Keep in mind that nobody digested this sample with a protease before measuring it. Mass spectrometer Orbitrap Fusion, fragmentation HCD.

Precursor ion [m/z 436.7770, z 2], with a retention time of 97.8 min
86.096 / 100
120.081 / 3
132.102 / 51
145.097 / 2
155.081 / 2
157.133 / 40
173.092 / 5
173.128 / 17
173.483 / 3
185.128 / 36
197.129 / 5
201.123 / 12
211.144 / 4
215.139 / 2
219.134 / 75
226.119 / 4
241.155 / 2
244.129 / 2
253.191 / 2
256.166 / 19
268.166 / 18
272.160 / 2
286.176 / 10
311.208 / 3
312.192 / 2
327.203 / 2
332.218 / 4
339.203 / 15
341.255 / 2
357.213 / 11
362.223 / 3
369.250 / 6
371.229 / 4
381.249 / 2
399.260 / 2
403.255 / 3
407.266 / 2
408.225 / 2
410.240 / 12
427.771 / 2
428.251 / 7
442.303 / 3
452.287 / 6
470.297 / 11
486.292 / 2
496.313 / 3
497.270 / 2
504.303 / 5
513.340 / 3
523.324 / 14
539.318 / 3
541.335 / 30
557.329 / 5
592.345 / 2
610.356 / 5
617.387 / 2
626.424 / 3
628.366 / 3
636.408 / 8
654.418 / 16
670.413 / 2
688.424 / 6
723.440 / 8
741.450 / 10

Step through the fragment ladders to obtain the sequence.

The precursor, m/z 436.7770 with charge state 2+, has neutral mass 871.539 Da.

The y ions, taken from the C-terminus, build up from water plus a proton (19.018):
y1 132.102: +113.084 = L/I
y2 219.134: +87.032 = S
y3 332.218: +113.084 = L/I
y4 403.255: +71.037 = A
y5 504.303: +101.048 = T
y6 617.387: +113.084 = L/I
y7 688.424: +71.037 = A
Difference between MH+ and the last y ion: 184.12 = possibly A + L/I

For the b series, read from the N-terminus and start from a proton (1.007):
b2 185.128: +184.121 = possibly A + L/I
b3 256.166: +71.038 = A
b4 369.250: +113.084 = L/I
b5 470.297: +101.047 = T
b6 541.335: +71.038 = A
b7 654.418: +113.083 = L/I
b8 741.450: +87.032 = S
Remaining mass between the last b ion and MH+ - H2O: 113.09 = L/I

So far the sequence reads [184.121]ALTALSL, with masses in place of the unread parts. Leu and Ile weigh the same, so both are written L.

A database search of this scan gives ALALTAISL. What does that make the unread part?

Gap 184.121 -> AL (184.121)
Total: 871.538 Da calculated, 871.539 Da from the precursor.

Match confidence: near certain, 99%
Peak identities: {"132.102": "y1", "219.134": "y2", "332.218": "y3", "403.255": "y4", "504.303": "y5", "617.387": "y6", "688.424": "y7", "185.128": "b2", "256.166": "b3", "369.250": "b4", "470.297": "b5", "541.335": "b6", "654.418": "b7", "741.450": "b8", "201.123": "y2-H2O", "486.292": "y5-H2O", "670.413": "y7-H2O", "452.287": "b5-H2O", "523.324": "b6-H2O", "636.408": "b7-H2O", "723.440": "b8-H2O", "157.133": "a2", "341.255": "a4", "442.303": "a5", "513.340": "a6", "626.424": "a7", "427.771": "prec-H2O++", "145.097": "int. TA-CO", "155.081": "int. TA-H2O", "173.092": "int. TA", "197.129": "int. LT-H2O", "215.139": "int. LT", "268.166": "int. ALT-H2O", "272.160": "int. AIS", "286.176": "int. ALT", "357.213": "int. ALTA", "399.260": "int. LALT", "86.096": "immonium L/I"}